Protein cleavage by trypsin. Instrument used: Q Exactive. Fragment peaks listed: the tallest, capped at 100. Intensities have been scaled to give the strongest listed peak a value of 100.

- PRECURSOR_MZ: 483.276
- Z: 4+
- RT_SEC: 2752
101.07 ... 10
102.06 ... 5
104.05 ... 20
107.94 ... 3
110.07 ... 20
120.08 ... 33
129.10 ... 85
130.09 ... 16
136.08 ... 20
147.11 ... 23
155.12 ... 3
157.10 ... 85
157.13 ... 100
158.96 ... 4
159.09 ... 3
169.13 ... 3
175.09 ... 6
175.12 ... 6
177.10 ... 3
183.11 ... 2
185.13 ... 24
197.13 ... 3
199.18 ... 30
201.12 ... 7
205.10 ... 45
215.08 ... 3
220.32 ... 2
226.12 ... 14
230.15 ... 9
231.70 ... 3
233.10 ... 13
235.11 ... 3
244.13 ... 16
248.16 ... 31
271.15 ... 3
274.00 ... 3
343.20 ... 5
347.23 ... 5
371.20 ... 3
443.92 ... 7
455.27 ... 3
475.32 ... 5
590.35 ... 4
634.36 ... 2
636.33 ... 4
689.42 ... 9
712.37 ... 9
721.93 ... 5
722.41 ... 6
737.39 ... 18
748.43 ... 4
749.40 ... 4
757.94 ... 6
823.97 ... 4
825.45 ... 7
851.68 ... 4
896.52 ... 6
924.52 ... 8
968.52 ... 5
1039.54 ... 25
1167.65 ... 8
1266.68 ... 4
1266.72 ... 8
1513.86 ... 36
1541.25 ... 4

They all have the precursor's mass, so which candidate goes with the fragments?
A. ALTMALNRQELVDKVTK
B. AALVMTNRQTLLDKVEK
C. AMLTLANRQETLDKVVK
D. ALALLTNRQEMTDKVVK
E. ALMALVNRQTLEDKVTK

ALTMALNRQELVDKVTK, listed as A. Tally of matched b and y ions: 10 for A, 1 for B, 3 for C, 3 for D and 6 for E.

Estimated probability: 0.99
Ion assignments:
ion	m/z
immonium Q	101.07
immonium E	102.06
immonium M	104.05
y1-18	129.10
y1-17	130.09
y1	147.11
a2	157.13
b2	185.13
y2-18	230.15
y2	248.16
int. VDK	343.20
y3	347.23
y11^3	443.92
int. ALNR	455.27
y4	475.32
y5	590.35
y6	689.42
y12^2	721.93
y13-18^2	748.43
y13	1513.86